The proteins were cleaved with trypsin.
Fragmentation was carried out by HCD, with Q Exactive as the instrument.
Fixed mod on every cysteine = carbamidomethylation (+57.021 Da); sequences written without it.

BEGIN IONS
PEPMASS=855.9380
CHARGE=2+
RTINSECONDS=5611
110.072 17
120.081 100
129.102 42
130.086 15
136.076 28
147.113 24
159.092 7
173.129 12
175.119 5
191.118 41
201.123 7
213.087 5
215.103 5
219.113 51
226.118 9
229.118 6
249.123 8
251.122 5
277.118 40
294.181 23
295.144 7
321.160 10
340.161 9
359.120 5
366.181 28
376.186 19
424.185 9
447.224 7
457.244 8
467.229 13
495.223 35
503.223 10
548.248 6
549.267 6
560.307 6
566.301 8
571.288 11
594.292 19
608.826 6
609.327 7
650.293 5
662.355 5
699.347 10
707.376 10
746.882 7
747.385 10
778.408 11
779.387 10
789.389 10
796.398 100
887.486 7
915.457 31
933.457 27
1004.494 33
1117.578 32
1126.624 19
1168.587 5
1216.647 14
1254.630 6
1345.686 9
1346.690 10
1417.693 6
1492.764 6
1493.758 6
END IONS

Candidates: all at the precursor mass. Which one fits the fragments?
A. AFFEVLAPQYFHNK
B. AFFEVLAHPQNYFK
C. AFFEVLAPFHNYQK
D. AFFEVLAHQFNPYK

AFFEVLAHPQNYFK, choice B. The number of matched b and y ions is 16 for A, 23 for B, 16 for C and 18 for D.

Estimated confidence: confident
Identified fragments: 147.113 [y(1)]; 294.181 [y(2)]; 457.244 [y(3)]; 571.288 [y(4)]; 699.347 [y(5)]; 796.398 [y(6)]; 933.457 [y(7)]; 467.229 [y(7)++]; 1004.494 [y(8)]; 1117.578 [y(9)]; 1216.647 [y(10)]; 608.826 [y(10)++]; 1345.686 [y(11)]; 1492.764 [y(12)]; 746.882 [y(12)++]; 219.113 [b(2)]; 366.181 [b(3)]; 495.223 [b(4)]; 594.292 [b(5)]; 707.376 [b(6)]; 778.408 [b(7)]; 1254.630 [b(11)]; 1417.693 [b(12)]; 129.102 [y(1)-H2O]; 130.086 [y(1)-NH3]; 191.118 [a(2)]; 566.301 [a(5)]; 201.123 [internal EV-CO]; 226.118 [internal PQ]; 229.118 [internal EV]; 249.123 [internal FE-CO]; 277.118 [internal FE]; 295.144 [internal FF]; 340.161 [internal PQN]; 376.186 [internal FEV]; 424.185 [internal FFE]; 503.223 [internal PQNY]; 650.293 [internal PQNYF]; 110.072 [imm H]; 120.081 [imm F]; 136.076 [imm Y]; 609.327 [y(10)++ iso1]; 747.385 [y(12)++ iso1]; 1346.690 [y(11) iso1]; 1493.758 [y(12) iso1]